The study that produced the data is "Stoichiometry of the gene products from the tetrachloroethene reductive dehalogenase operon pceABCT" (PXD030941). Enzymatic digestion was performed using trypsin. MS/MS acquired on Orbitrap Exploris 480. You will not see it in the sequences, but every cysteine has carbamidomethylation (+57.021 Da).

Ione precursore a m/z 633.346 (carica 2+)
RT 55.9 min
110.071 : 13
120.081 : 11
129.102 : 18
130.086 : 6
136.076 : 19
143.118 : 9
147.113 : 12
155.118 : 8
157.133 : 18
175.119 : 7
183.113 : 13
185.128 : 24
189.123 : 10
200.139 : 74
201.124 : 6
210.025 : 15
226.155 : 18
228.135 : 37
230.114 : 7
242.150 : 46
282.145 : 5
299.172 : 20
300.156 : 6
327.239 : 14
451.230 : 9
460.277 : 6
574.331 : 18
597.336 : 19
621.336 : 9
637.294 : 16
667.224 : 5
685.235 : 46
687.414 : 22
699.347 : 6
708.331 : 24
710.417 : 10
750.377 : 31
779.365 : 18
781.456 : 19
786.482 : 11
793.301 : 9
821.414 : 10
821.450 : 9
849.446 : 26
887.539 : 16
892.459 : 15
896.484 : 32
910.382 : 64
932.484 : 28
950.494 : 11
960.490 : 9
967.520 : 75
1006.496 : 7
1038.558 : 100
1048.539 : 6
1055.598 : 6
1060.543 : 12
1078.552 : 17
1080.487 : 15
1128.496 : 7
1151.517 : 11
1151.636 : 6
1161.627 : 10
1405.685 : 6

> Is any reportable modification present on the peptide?
Negative.

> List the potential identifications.
NLAADALHEAIK, 0.99

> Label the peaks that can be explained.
{"y_1": 147.113, "y_4": 460.277, "y_5": 597.336, "y_6": 710.417, "y_7": 781.456, "y_8": 896.484, "y_9": 967.520, "y_10": 1038.558, "y_11": 1151.636, "b_2": 228.135, "b_3": 299.172, "b_10": 1006.496, "y_1-H2O": 129.102, "y_1-NH3": 130.086, "y_9-NH3": 950.494, "b_3-NH3": 282.145, "a_2": 200.139, "internal DAL": 300.156, "internal ALHE": 451.230, "imm. H": 110.071}

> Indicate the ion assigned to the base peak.
The identity of the m/z 1038.558 peak is y_10: the last 10 residues (AADALHEAIK), charge 1+.

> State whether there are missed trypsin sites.
No.